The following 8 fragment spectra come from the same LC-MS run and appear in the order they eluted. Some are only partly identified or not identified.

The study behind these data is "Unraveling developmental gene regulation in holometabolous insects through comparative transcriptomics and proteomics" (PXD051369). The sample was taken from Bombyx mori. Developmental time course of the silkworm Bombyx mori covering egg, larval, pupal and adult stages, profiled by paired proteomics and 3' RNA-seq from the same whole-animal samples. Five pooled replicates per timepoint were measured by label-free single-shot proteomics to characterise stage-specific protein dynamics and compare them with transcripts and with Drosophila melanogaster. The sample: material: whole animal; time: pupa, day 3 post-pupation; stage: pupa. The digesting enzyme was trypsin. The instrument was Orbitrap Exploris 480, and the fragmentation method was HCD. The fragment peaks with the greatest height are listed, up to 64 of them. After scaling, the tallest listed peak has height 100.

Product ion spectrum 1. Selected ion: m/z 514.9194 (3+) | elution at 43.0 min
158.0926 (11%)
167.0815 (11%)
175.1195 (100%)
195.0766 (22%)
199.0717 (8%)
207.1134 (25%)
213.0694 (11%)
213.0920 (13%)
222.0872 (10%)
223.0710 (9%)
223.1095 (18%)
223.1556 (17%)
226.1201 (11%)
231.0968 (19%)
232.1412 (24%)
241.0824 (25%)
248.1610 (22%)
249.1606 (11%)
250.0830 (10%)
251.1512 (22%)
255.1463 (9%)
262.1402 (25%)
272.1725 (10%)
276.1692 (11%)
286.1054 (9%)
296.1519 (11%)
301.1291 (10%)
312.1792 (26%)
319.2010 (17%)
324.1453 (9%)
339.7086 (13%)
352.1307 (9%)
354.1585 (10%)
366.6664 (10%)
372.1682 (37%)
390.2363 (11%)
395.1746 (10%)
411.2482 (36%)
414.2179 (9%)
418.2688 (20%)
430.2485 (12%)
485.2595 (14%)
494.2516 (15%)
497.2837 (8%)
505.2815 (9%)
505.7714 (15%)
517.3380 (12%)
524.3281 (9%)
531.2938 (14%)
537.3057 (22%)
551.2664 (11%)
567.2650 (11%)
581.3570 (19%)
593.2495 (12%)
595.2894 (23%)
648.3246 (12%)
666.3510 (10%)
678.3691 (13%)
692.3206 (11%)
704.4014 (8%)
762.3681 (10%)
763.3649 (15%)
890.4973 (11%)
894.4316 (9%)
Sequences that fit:
  AYHLYNNEFKDK at M+1 - 99%
Molecular formula: C71H100N18O21 | Explained intensity: 20% | Bonds covered: 8 of 11 | Protein match: Cytosolic beta-glucosidase (A0A8R2R4L7) | Precursor neutral mass: 1541.736 Da (M+1 peak)
What each peak is: 207.11 a2 | 262.14 y2 | 354.16 b3-H2O | 372.17 b3 | 390.24 y3 | 485.26 b4 | 537.31 y4 | 648.32 b5 | 666.35 y5 | 762.37 b6 | 763.36 y6-NH3 | 894.43 y7

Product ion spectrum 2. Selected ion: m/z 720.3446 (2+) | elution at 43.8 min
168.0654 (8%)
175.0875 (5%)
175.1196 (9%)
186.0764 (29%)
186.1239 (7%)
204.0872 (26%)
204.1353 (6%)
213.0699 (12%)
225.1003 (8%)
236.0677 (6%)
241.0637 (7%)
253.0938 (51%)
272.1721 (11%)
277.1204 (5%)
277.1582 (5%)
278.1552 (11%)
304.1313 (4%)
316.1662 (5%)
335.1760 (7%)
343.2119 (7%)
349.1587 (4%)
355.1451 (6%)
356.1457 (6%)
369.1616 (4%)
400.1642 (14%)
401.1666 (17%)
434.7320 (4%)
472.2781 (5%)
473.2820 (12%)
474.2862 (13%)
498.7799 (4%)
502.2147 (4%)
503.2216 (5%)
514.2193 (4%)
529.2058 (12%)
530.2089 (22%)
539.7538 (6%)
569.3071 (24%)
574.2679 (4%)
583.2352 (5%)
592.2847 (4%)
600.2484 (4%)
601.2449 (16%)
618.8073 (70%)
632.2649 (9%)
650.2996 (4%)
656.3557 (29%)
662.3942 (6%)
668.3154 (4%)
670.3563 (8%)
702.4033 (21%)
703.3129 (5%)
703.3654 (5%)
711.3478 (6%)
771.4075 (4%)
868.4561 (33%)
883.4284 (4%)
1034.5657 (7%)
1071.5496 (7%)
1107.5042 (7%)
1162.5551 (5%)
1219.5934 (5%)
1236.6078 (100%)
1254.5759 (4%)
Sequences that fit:
  K(cam)FEDATVQADMK - 35%
Precursor neutral mass: 1438.675 Da
What each peak is: 278.16 y2 | 316.17 b2-NH3 | 574.27 y5-H2O | 592.28 y5 | 711.35 precursor-H2O^2 | 1107.50 y10 | 1162.56 b10 | 1254.58 y11

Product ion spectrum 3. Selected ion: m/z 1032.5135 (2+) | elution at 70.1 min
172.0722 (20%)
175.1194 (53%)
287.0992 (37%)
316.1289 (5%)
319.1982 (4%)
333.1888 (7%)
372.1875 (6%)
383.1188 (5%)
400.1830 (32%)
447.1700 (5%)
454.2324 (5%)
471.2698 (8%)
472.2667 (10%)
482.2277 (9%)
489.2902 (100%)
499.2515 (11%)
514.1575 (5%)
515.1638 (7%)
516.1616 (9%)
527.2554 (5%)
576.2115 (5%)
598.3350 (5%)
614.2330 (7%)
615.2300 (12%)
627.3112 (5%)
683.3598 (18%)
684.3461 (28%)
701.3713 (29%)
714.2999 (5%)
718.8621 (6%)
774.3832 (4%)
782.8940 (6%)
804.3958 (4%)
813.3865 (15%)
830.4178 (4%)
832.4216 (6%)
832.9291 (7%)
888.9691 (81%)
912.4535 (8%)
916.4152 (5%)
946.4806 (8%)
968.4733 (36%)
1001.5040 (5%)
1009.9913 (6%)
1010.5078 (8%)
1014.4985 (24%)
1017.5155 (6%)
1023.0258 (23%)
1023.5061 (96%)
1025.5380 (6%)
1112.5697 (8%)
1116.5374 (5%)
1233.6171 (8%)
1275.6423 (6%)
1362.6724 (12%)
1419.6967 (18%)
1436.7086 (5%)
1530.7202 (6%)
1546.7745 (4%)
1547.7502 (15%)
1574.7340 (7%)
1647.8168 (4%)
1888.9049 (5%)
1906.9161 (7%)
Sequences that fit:
  NGDLVQGSYSLVEPDGTRR at M+1 - 99%
Molecular formula: C86H139N27O32 | Explained intensity: 75% | Bonds covered: 9 of 18 | Precursor neutral mass: 2063.012 Da (M+1 peak)
What each peak is: 172.07 b2 | 175.12 y1 | 287.10 b3 | 372.19 a4 | 400.18 b4 | 472.27 y4-NH3 | 482.23 b5-NH3 | 489.29 y4 | 499.25 b5 | 527.26 PDGTR internal | 627.31 b6 | 683.36 y6-H2O | 684.35 y6-NH3 | 701.37 y6 | 718.86 y13^2 | 774.38 y14-NH3^2 | 782.89 y14^2 | 813.39 y7-NH3 | 830.42 y7 | 832.42 y15^2 | 832.93 y15^2 iso1 | 888.97 y16^2 | 912.45 y8-NH3 | 916.42 b9-H2O | 946.48 y17^2 | 1023.51 precursor-NH3^2 | 1025.54 y9-NH3 | 1112.57 y10-NH3 | 1116.54 b11-H2O | 1233.62 b12 | 1275.64 y11-NH3 | 1419.70 y13-NH3 | 1436.71 y13 | 1546.77 y14-H2O | 1547.75 y14-NH3 | 1574.73 b15 | 1888.90 b18

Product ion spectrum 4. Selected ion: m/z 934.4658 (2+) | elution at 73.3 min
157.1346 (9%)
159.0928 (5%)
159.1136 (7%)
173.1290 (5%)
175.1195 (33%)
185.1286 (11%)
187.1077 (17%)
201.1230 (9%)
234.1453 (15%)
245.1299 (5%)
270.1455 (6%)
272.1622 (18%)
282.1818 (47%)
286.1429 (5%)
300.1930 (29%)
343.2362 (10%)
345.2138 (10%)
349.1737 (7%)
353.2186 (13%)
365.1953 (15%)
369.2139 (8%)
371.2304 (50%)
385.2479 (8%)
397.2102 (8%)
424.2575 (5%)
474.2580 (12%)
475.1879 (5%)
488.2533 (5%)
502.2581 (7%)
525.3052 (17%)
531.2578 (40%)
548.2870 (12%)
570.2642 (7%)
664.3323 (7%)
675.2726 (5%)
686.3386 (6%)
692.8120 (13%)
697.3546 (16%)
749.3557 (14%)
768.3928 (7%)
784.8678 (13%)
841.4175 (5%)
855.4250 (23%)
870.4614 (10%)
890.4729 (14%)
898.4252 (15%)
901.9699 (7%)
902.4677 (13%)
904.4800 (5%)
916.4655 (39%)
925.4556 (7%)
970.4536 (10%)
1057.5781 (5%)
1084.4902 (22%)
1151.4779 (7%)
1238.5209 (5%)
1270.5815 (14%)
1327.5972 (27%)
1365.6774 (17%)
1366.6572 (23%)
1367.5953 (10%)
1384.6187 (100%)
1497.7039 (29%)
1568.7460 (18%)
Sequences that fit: unassigned
Precursor neutral mass: 1866.917 Da

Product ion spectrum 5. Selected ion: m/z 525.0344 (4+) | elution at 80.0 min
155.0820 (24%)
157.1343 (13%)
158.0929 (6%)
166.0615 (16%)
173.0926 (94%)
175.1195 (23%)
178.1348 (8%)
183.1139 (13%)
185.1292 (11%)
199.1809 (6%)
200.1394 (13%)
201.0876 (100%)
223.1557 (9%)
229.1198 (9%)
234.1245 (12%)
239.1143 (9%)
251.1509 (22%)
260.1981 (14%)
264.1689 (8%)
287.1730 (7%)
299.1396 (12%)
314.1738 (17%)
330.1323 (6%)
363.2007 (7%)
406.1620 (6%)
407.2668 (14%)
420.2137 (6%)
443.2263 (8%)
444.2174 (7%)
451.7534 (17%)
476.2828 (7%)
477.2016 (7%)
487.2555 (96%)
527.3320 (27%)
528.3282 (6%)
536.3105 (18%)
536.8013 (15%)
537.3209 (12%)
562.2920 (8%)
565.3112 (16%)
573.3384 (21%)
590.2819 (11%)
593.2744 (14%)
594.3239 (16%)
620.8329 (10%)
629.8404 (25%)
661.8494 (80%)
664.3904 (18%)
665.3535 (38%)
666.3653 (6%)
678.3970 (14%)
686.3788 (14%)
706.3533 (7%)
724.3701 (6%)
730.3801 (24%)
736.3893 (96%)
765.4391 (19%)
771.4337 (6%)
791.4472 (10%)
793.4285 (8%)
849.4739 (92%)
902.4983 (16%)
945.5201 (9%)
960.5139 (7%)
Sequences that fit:
  QVYYGIIADGIHTHPAALR at M+2 - 99%
Molecular formula: C96H147N27O26 | Explained intensity: 21% | Bonds covered: 10 of 18 | Protein match: N-acetylglucosamine-6-phosphate deacetylase (A0A8R2AIC6) | Precursor neutral mass: 2096.108 Da (M+2 peak)
What each peak is: 158.09 y1-NH3 | 175.12 y1 | 200.14 a2 | 264.17 y5^2 | 363.20 a3 | 451.75 y8^2 | 527.33 y5 | 536.80 y10^2 | 593.27 b5-H2O | 594.32 y11^2 | 620.83 y12-H2O^2 | 629.84 y12^2 | 664.39 y6 | 686.38 y13^2 | 706.35 b6-H2O | 724.37 b6 | 765.44 y7 | 771.43 y15^2 | 902.50 y8

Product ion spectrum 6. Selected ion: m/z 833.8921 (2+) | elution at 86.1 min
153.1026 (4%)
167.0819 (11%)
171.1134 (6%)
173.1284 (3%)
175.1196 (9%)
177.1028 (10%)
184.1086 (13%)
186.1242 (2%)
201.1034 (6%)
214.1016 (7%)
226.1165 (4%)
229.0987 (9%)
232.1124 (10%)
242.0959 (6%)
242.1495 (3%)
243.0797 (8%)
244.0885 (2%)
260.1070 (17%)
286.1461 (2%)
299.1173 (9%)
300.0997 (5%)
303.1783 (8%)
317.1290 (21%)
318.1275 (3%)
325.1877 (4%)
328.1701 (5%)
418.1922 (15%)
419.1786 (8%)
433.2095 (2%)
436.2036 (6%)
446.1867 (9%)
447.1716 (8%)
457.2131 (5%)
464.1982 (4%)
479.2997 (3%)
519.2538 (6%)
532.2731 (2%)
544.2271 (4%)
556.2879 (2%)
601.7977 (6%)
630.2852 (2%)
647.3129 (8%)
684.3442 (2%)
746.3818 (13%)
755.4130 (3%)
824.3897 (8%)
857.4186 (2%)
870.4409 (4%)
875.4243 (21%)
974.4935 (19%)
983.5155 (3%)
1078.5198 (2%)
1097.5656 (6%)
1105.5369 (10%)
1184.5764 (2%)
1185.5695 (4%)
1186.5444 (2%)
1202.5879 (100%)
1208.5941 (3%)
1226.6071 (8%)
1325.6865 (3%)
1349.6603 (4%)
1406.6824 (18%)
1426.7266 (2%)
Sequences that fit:
  QMGFPMVEVQSEQR at M+1 - 99%
Molecular formula: C70H112N20O23S2 | Explained intensity: 69% | Bonds covered: 11 of 13 | Protein match: Aminopeptidase (101743240, I3VR81) | Precursor neutral mass: 1665.770 Da (M+1 peak)
What each peak is: 175.12 y1 | 232.11 a2 | 242.10 b2-H2O | 243.08 b2-NH3 | 260.11 b2 | 299.12 b3-H2O | 300.10 b3-NH3 | 303.18 y2 | 317.13 b3 | 328.17 PMV internal | 436.20 a4 | 446.19 b4-H2O | 447.17 b4-NH3 | 457.21 PMVE internal | 464.20 b4 | 519.25 y4 | 544.23 b5-NH3 | 601.80 y10^2 | 630.29 y5-NH3 | 647.31 y5 | 684.34 PMVEVQ internal | 746.38 y6 | 824.39 precursor-H2O^2 | 857.42 y7-H2O | 875.42 y7 | 974.49 y8 | 1105.54 y9 | 1184.58 y10-H2O | 1185.57 y10-NH3 | 1202.59 y10 | 1349.66 y11 | 1406.68 y12

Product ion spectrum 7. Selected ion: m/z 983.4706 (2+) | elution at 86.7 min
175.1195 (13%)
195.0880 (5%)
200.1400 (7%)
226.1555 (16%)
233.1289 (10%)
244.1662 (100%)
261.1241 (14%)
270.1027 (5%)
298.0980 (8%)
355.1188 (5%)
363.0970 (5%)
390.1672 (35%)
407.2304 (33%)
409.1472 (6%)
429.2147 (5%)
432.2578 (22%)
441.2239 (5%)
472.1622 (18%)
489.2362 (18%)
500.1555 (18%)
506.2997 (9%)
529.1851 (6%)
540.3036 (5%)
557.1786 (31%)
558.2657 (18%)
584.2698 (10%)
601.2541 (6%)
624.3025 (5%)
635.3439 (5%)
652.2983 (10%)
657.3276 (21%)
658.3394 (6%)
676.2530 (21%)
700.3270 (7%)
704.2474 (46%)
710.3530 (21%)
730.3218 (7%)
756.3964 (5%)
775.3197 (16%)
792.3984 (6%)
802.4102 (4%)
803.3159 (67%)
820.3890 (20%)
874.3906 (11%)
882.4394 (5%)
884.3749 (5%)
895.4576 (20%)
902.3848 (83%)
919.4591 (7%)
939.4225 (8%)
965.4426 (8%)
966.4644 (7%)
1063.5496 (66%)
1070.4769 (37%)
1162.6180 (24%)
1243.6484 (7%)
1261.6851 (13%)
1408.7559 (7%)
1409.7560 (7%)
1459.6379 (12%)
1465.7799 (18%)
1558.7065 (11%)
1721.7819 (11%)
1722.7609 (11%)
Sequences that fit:
  SDC(cam)HGFVVPAPYEVYPK at M+1 - 99%
Molecular formula: C91H129N21O26S | Explained intensity: 81% | Bonds covered: 12 of 16 | Protein match: Arylphorin (733005, Q1HPP4) | Precursor neutral mass: 1964.927 Da (M+1 peak)
What each peak is: 195.09 HG internal | 226.16 y2-H2O | 233.13 PY-CO internal | 244.17 y2 | 261.12 PY internal | 270.10 C(cam)H-CO internal | 298.10 C(cam)H internal | 355.12 C(cam)HG internal | 363.10 b3 | 390.17 PYE internal | 407.23 y3 | 429.21 PAPY internal | 441.22 HGFV internal | 472.16 a4 | 489.24 PYEV internal | 500.16 b4 | 506.30 y4 | 529.19 a5 | 557.18 b5 | 584.27 b11^2 | 635.34 y5 | 652.30 PYEVY internal | 657.33 PAPYEV internal | 676.25 a6 | 704.25 b6 | 730.32 b13^2 | 775.32 a7 | 803.32 b7 | 874.39 a8 | 884.37 b8-H2O | 895.46 y7 | 902.38 b8 | 1063.55 y9 | 1070.48 b10 | 1162.62 y10 | 1261.69 y11 | 1408.76 y12 | 1409.76 y12 iso1 | 1459.64 b13 | 1465.78 y13 | 1558.71 b14 | 1721.78 b15

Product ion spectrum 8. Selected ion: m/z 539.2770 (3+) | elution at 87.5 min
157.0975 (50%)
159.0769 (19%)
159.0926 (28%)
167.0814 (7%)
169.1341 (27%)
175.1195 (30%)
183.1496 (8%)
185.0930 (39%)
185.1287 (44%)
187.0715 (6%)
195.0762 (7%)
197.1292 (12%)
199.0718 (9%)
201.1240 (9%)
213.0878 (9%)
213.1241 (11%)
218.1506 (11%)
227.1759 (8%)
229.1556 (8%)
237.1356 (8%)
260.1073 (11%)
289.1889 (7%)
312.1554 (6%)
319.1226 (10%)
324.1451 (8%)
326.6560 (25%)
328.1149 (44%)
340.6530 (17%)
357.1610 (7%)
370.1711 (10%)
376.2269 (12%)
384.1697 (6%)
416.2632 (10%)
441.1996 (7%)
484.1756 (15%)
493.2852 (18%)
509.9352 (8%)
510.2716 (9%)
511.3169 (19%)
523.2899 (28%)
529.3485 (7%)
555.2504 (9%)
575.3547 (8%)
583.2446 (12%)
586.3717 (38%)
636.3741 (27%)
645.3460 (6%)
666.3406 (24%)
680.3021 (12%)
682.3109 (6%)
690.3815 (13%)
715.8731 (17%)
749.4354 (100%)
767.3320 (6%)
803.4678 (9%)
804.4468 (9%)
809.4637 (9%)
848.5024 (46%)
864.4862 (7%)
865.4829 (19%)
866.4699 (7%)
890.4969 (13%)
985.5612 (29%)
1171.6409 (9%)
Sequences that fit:
  SPVC(cam)WHVYGLLQR at M+1 - 90%
Molecular formula: C74H111N21O18S | Explained intensity: 56% | Bonds covered: 11 of 12 | Protein match: N-alpha-acetyltransferase 15, NatA auxiliary subunit (A0A8R1WJQ2) | Precursor neutral mass: 1614.809 Da (M+1 peak)
What each peak is: 157.10 a2 | 159.09 Imm-W | 167.08 b2-H2O | 169.13 PV-CO internal | 175.12 y1 | 185.09 b2 | 197.13 PV internal | 227.18 LL internal | 237.14 HV internal | 260.11 VC(cam) internal | 324.15 WH internal | 357.16 PVC(cam) internal | 384.17 b6^2 | 416.26 y3 | 484.18 C(cam)WH internal | 493.29 y8^2 | 509.94 y12^3 | 510.27 y12^3 iso1 | 529.35 y4 | 583.24 VC(cam)WH internal | 586.37 y5 | 666.34 y10^2 | 680.30 PVC(cam)WH internal | 715.87 y11^2 | 749.44 y6 | 767.33 b6 | 848.50 y7 | 985.56 y8 | 1171.64 y9